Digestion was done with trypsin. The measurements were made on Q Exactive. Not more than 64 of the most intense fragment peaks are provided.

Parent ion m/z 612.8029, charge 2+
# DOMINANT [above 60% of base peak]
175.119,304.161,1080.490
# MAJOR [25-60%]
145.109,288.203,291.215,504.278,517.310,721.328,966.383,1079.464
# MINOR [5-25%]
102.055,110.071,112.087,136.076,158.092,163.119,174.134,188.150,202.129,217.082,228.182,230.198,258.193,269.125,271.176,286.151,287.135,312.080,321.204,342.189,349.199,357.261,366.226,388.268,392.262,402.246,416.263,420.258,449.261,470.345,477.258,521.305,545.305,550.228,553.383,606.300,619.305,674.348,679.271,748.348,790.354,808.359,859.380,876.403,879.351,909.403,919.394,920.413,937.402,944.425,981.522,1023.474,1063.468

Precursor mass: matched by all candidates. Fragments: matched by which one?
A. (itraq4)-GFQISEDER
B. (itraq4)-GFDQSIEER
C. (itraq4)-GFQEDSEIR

Option C.

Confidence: 99%
Ion assignments:
175.119: y1
288.203: y2
504.278: y4
619.305: y5
748.348: y6
876.403: y7
1023.474: y8
202.129: b1
349.199: b2
477.258: b3
606.300: b4
721.328: b5
808.359: b6
937.402: b7
158.092: y1-NH3
271.176: y2-NH3
859.380: y7-NH3
790.354: b6-H2O
919.394: b7-H2O
174.134: a1
321.204: a2
449.261: a3
909.403: a7
102.055: imm E
112.087: imm R-NH3
145.109: tag ion